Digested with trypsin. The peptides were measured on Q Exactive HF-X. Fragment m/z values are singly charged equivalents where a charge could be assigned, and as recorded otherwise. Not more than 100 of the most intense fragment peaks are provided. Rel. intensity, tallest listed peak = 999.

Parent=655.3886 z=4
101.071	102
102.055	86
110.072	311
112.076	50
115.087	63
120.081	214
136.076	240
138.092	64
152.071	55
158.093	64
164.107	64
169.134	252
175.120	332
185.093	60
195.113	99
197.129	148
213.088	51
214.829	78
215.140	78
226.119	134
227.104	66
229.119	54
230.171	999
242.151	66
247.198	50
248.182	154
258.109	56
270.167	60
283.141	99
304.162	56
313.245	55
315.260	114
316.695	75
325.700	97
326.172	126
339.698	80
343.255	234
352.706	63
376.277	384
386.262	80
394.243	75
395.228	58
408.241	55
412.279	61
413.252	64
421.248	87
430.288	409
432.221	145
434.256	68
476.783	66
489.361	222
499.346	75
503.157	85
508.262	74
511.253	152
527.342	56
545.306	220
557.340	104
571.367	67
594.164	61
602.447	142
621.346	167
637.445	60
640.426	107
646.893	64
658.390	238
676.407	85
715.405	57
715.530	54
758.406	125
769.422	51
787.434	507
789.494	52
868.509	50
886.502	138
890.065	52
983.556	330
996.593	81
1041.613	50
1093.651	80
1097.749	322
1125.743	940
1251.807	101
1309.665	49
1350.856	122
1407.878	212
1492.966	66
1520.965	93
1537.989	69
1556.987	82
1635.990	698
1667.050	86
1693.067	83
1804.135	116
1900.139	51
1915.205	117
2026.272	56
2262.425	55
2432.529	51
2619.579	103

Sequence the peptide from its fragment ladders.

Neutral mass 2617.525 Da (precursor m/z 655.3886, 4+).

y series, reading in from the C-terminus, initial value water plus a proton (19.018):
y1 175.120: +156.102 = R
y2 304.162: +129.042 = E
y3 432.221: +128.059 = Q
y4 545.306: +113.085 = L/I
y5 658.390: +113.084 = L/I
y6 787.434: +129.044 = E
y7 886.502: +99.068 = V
y8 983.556: +97.054 = P
Step from the final y ion to the whole peptide (MH+): 1634.98 = a gap, left open

b fragments, read from the N-terminus, starting with one proton (1.007):
b1 343.255: +342.248 = L/I with the terminal +229.16
b2 430.288: +87.033 = S
b3 527.342: +97.054 = P
b4 640.426: +113.084 = L/I
b6 1125.743: +485.317 = a gap that may be K(+229.16) + Q (this step gives no order)
b8 1350.856: +225.113 = a gap that may be P + Q (this step gives no order)
b9 1407.878: +57.022 = G
b10 1520.965: +113.087 = L/I
b11 1635.990: +115.025 = D

Together the steps give (tmt)-LSPL{485.317}{225.113}GLDPVELLQER, with each open stretch written as its mass. L is written for L/I.

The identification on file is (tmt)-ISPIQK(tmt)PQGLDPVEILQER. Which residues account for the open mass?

485.317 = QK(tmt) (calculated 485.316)
225.113 = PQ (calculated 225.111)
The whole peptide comes to 2617.521 Da, against 2617.525 measured.

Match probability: 99%
Peak assignments: y1 at 175.120, y2 at 304.162, y3 at 432.221, y4 at 545.306, y5 at 658.390, y6 at 787.434, y7 at 886.502, y8 at 983.556, b1 at 343.255, b2 at 430.288, b3 at 527.342, b4 at 640.426, b6 at 1125.743, b8 at 1350.856, b9 at 1407.878, b10 at 1520.965, b11 at 1635.990, y1-NH3 at 158.093, y6-H2O at 769.422, b2-H2O at 412.279, a1 at 315.260, a3 at 499.346, a6 at 1097.749, a10 at 1492.966, int PQG at 283.141, int LDP at 326.172, int PQGLD at 511.253, Q immonium at 101.071, E immonium at 102.055, whole tag at 230.171